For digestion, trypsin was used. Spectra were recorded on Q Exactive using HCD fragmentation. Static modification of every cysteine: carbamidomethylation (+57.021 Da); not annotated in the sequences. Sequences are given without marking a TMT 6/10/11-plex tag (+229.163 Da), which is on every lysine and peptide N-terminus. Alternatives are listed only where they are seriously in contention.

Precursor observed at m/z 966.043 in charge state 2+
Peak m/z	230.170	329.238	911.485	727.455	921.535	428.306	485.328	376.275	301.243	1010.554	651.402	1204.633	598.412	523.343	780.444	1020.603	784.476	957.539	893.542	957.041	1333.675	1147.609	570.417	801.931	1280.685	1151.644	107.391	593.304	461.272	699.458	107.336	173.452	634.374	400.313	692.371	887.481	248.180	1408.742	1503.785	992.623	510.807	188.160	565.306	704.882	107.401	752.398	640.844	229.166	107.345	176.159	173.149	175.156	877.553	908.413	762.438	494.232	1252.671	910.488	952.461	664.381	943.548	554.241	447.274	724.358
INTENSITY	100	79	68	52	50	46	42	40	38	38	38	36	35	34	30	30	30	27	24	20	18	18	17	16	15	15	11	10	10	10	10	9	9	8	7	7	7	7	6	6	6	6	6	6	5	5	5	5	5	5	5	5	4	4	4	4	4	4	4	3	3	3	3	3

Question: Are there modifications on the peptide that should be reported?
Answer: Negative.

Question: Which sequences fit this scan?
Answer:
* VVGLEGHVMEQFK (0.99)

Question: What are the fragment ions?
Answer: tag ion 230.17, a1+ 301.24, b1+ 329.24, y1+ 376.28, a2+ 400.31, b2+ 428.31, b7++ 461.27, b3+ 485.33, b8++ 510.81, y2+ 523.34, y7-H2O++ 565.31, a4+ 570.42, b4+ 598.41, y3-NH3+ 634.37, b10++ 640.84, y3+ 651.40, a5+ 699.46, b11++ 704.88, b5+ 727.46, y11++ 752.40, y4-H2O+ 762.44, y4+ 780.44, b6+ 784.48, y12++ 801.93, a7+ 893.54, y5+ 911.49, b7+ 921.54, parent-H2O++ 957.04, parent-NH3++ 957.54, y6+ 1010.55, b8+ 1020.60, y7+ 1147.61, b9+ 1151.64, y8+ 1204.63, b10+ 1280.69, y9+ 1333.68, b11+ 1408.74, y11+ 1503.79

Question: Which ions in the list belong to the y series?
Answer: y1, y2, y3, y4, y5, y6, y7, y8, y9, y11 and y12.

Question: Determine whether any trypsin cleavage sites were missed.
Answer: No missed sites.

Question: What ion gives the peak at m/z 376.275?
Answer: It is y1+ at m/z 376.275: the last residue (K), charge 1+.